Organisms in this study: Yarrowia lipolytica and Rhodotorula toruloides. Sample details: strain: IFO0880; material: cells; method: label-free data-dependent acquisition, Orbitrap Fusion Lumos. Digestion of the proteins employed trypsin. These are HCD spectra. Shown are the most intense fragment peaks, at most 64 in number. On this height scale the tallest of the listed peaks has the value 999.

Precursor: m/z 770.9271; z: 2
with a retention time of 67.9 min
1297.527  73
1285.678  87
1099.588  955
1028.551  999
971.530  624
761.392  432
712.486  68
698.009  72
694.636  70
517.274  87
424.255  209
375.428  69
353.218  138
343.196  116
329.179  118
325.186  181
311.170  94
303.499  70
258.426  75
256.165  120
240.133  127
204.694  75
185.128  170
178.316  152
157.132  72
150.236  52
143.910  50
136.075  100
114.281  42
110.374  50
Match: ALASVAGPLPFANANK, confident, 99%
Modifications: none
Molecular formula: C70H113N19O20
Monoisotopic mass: 1539.8409 Da
Mass error: -0.8 ppm
Bonds covered: 8 of 15
Neutral mass: 1539.840 Da
Labelled peaks: 517.274 = y5, 761.392 = y7, 971.530 = y9, 1028.551 = y10, 1099.588 = y11, 1285.678 = y13, 185.128 = b2, 256.165 = b3, 343.196 = b4, 325.186 = b4-H2O, 424.255 = b5-H2O, 157.132 = a2, 329.179 = internal ASVA